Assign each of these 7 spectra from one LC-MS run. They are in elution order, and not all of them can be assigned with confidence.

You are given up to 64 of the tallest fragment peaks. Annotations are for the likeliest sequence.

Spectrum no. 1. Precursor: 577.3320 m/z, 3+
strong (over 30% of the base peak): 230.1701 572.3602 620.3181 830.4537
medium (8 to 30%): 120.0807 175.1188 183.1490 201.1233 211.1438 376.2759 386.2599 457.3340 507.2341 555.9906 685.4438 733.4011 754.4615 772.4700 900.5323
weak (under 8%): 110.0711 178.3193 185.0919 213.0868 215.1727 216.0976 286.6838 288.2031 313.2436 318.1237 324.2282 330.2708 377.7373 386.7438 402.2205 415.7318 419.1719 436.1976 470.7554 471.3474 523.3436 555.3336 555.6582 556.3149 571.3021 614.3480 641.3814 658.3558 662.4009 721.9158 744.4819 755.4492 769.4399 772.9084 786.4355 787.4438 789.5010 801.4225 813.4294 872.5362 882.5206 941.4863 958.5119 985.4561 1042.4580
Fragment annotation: 175.1188: y1+, 183.1490: internal-PL-CO, 201.1233: internal-LS, 211.1438: internal-PL, 216.0976: internal-SQ, 230.1701: intact tag, 286.6838: b3++, 318.1237: y2-NH3+, 324.2282: internal-PLI, 330.2708: a1+, 377.7373: b5-H2O++, 386.7438: b5++, 415.7318: y7++, 419.1719: y3-NH3+, 436.1976: y3+, 457.3340: b2+, 470.7554: y8-H2O++, 507.2341: y4+, 555.3336: b3-NH3+, 571.3021: y10-NH3++, 572.3602: b3+, 620.3181: y5+, 685.4438: b4+, 733.4011: y6+, 744.4819: a5+, 754.4615: b5-H2O+, 755.4492: b5-NH3+, 769.4399: b12-H2O++, 772.4700: b5+, 813.4294: y7-NH3+, 830.4537: y7+, 872.5362: a6+, 882.5206: b6-H2O+, 900.5323: b6+, 941.4863: y8-NH3+, 958.5119: y8+
Ranking: {"K(+229.16)VDLSQPLIATC(+57.02)R": "moderate, 80%", "(+229.16)-KVDLSQPLIATC(+57.02)R": "very low, 20%"}
Taxon: Homo sapiens

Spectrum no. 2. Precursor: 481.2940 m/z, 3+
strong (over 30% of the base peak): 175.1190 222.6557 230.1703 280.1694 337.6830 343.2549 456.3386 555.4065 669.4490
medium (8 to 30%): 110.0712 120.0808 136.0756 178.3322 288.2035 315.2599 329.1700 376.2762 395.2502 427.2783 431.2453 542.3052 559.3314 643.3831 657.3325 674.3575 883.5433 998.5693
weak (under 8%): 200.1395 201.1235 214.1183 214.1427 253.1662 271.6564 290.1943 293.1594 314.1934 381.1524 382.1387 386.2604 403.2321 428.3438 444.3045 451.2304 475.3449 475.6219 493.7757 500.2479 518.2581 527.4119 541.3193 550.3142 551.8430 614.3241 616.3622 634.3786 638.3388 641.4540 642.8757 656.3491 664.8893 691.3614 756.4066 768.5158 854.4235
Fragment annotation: 175.1190: y1+, 214.1183: internal-VN, 214.1427: y3-NH3++, 222.6557: y3++, 230.1703: intact tag, 271.6564: y4-NH3++, 280.1694: y4++, 314.1934: y2-NH3+, 315.2599: a1+, 329.1700: y5-NH3++, 337.6830: y5++, 343.2549: b1+, 427.2783: y3-NH3+, 428.3438: a2+, 444.3045: y3+, 456.3386: b2+, 475.6219: parent-NH3+++, 493.7757: y8++, 500.2479: internal-N(+0.98)DLR, 527.4119: a3+, 541.3193: y4-H2O+, 542.3052: y4-NH3+, 550.3142: y9++, 555.4065: b3+, 559.3314: y4+, 634.3786: b9++, 641.4540: a4+, 656.3491: y5-H2O+, 657.3325: y5-NH3+, 669.4490: b4+, 674.3575: y5+, 756.4066: y6-NH3+, 768.5158: b5+, 883.5433: b6+, 998.5693: b7+
Ranking: {"(+229.16)-LIVNVN(+0.98)DLRR": "very high, 99%"}
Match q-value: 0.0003
Taxon: Homo sapiens

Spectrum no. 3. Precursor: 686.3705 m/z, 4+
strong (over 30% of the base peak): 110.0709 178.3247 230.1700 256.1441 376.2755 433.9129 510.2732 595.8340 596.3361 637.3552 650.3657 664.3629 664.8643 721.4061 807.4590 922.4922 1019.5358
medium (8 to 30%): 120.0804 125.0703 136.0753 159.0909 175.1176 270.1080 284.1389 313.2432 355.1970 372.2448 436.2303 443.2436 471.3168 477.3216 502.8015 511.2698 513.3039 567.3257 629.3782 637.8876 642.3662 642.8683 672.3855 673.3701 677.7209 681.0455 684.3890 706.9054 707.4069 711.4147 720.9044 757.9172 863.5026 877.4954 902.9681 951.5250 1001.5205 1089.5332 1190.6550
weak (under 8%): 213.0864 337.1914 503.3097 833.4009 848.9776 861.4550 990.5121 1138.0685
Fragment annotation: 110.0709: imm H, 159.0909: imm W, 230.1700: intact tag, 270.1080: internal-PN(+0.98)G, 376.2755: y1+, 443.2436: b8+++, 477.3216: y2+, 502.8015: b5++, 510.2732: y7++, 567.3257: b6++, 595.8340: b7++, 596.3361: b7++ isotope, 637.3552: y3+, 664.3629: b8++, 664.8643: b8++ isotope, 720.9044: b9++, 721.4061: b9++ isotope, 807.4590: y5+, 922.4922: y6+, 1001.5205: y7-H2O+, 1019.5358: y7+, 1190.6550: b7+
Ranking: {"(+229.16)-IK(+229.16)SGC(+57.02)EGHLPWPN(+0.98)GIC(+57.02)TK(+229.16)": "high, 90%"}
Taxon: Homo sapiens

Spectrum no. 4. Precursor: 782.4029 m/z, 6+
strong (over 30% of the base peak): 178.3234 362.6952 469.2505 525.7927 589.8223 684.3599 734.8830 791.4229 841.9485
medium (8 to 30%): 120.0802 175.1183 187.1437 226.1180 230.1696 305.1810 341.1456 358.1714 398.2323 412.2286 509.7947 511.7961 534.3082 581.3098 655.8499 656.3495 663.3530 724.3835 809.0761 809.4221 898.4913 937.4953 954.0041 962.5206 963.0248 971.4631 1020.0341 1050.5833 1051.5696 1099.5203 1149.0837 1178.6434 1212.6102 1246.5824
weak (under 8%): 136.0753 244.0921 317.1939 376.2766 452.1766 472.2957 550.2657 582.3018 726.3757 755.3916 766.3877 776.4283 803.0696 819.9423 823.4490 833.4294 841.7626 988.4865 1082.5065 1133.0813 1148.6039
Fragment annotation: 120.0802: imm F, 136.0753: imm Y, 175.1183: y1+, 226.1180: internal-QP, 230.1696: intact tag, 244.0921: internal-QD, 305.1810: b3++, 317.1939: y3+, 341.1456: internal-PQD, 362.6952: b4++, 412.2286: b5++, 469.2505: b6++, 472.2957: b2+, 509.7947: y7++, 525.7927: b7++, 581.3098: b8-NH3++, 589.8223: b8++, 655.8499: y9++, 656.3495: y9++ isotope, 663.3530: b9++, 684.3599: y10++, 724.3835: b4+, 726.3757: y11-NH3++, 734.8830: y11++, 755.3916: y18+++, 791.4229: y12++, 823.4490: b5+, 833.4294: y13-NH3++, 841.9485: y13++, 898.4913: y14++, 937.4953: b6+, 954.0041: y15-NH3++, 962.5206: y15++, 963.0248: y15++ isotope, 1020.0341: y16++, 1050.5833: b7+, 1178.6434: b8+, 1212.6102: b17++
Ranking: {"(+229.16)-LEHDVNIQFPDK(+229.16)DDGNQPQDQITITGYEK(+229.16)NTEAAR with an M+2 precursor": "high, 90%", "(+229.16)-LEHDVNIQFPDK(+229.16)DDGNQPQ(+0.98)DQITITGYEK(+229.16)NTEAAR with an M+1 precursor": "very low, 5%"}
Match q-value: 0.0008
Taxon: Homo sapiens

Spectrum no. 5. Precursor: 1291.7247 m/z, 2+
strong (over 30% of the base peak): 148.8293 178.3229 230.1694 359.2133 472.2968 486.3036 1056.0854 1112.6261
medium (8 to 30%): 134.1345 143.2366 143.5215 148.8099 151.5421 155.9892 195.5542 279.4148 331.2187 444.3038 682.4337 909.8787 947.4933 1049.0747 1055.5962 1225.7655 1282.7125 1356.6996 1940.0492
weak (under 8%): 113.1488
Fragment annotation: 230.1694: intact tag, 331.2187: a1+, 359.2133: b1+, 444.3038: a2+, 472.2968: b2+, 486.3036: y4+, 682.4337: b4+, 947.4933: y8+, 1225.7655: b7+, 1282.7125: parent-NH3++, 1356.6996: y11+
Ranking: {"(+229.16)-EIPLAK(+229.16)DFYVAFQDLPTR with an M+1 precursor": "high, 90%"}
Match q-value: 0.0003
Taxon: Homo sapiens

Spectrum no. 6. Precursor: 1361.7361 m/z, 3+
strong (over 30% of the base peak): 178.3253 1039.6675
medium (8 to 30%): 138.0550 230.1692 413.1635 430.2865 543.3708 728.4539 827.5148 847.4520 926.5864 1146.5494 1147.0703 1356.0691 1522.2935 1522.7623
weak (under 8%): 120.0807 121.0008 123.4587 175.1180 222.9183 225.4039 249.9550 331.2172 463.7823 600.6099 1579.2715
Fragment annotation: 175.1180: y1+, 230.1692: intact tag, 331.2172: b1+, 413.1635: internal-PGEE, 430.2865: b2+, 463.7823: y8++, 543.3708: b3+, 728.4539: b5+, 827.5148: b6+, 847.4520: y17++, 926.5864: b7+, 1039.6675: b8+, 1146.5494: y22++, 1522.2935: y29++
Ranking: {"(+229.16)-TVLGQVVLPGEELLLPEQEDAEGPGGAVERPLSLNAR with an M+1 precursor": "high, 90%"}
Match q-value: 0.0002
Taxon: Homo sapiens

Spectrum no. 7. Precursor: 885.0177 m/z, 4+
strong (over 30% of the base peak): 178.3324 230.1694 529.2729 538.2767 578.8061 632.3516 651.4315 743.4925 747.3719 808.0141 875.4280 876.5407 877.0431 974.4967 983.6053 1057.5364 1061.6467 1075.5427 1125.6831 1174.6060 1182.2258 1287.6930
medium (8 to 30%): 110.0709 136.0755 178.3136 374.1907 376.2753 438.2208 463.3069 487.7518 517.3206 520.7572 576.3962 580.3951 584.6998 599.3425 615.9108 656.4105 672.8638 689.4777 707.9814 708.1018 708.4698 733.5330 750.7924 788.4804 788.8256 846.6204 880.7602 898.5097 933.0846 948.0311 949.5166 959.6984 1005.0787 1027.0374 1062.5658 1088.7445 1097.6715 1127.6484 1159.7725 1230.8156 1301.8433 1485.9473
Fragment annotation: 110.0709: imm H, 230.1694: intact tag, 374.1907: b4++, 376.2753: y1+, 438.2208: b5++, 487.7518: b6++, 517.3206: b2+, 529.2729: b7-H2O++, 538.2767: b7++, 578.8061: b8-H2O++, 580.3951: y6++, 584.6998: y12+++, 615.9108: y7++, 632.3516: b3+, 651.4315: y8++, 672.8638: b10++, 707.9814: y9++, 708.1018: y16+++, 733.5330: y2+, 743.4925: y10++, 747.3719: b4+, 750.7924: y18+++, 788.4804: y19+++, 808.0141: y11++, 846.6204: y3+, 875.4280: b5+, 876.5407: y12++, 877.0431: y12++ isotope, 880.7602: parent-NH3++++, 933.0846: y13++, 959.6984: y4+, 974.4967: b6+, 983.6053: y14++, 1057.5364: b7-H2O+, 1061.6467: y16++, 1075.5427: b7+, 1088.7445: y5+, 1125.6831: y18++, 1159.7725: y6+, 1174.6060: b8+, 1182.2258: y19++, 1230.8156: y7+, 1287.6930: b9+, 1301.8433: y8+
Ranking: {"(+229.16)-SK(+72.02)DDQVTVIGAGVTLHEALAAAELLK(+229.16)K(+229.16)": "moderate, 75%"}

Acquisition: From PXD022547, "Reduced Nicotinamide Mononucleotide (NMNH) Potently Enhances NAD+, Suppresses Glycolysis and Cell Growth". The sample analysed here came from Homo sapiens. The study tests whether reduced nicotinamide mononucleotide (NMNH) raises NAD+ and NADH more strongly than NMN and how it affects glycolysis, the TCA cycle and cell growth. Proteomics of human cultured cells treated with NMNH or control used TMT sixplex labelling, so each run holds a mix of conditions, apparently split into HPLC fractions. Recorded for this sample: material: cultured cells. Peptides were generated by digestion with trypsin. Note that the data were acquired on Orbitrap Fusion Lumos with HCD fragmentation.